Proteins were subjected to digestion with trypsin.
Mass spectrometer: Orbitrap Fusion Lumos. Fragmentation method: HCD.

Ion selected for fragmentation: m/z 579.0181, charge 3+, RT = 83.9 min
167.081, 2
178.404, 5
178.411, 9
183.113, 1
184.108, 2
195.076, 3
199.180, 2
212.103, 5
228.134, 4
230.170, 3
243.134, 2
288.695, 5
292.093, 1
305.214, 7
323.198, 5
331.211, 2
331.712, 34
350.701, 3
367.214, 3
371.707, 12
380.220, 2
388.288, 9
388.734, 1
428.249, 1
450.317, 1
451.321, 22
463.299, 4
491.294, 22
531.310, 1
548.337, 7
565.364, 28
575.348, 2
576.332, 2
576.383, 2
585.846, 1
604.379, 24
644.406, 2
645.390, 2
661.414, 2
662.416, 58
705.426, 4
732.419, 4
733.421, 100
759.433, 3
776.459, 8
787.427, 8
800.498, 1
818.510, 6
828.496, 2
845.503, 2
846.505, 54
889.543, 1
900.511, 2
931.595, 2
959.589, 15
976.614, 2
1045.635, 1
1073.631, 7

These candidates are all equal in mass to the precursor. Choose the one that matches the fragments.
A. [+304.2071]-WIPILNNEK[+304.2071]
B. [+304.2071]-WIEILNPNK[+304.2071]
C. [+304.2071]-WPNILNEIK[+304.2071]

Option B: [+304.2071]-WIEILNPNK[+304.2071].

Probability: 99%
Labelled peaks: 451.321 -> y1, 565.364 -> y2, 662.416 -> y3, 331.712 -> y3++, 776.459 -> y4, 388.734 -> y4++, 889.543 -> y5, 491.294 -> b1, 604.379 -> b2, 733.421 -> b3, 846.505 -> b4, 959.589 -> b5, 1073.631 -> b6, 548.337 -> y2-NH3, 644.406 -> y3-H2O, 645.390 -> y3-NH3, 323.198 -> y3-NH3++, 759.433 -> y4-NH3, 380.220 -> y4-NH3++, 828.496 -> b4-H2O, 463.299 -> a1, 576.383 -> a2, 705.426 -> a3, 818.510 -> a4, 931.595 -> a5, 1045.635 -> a6, 184.108 -> internal NP-CO, 212.103 -> internal NP, 228.134 -> internal LN, 243.134 -> internal IE, 305.214 -> whole tag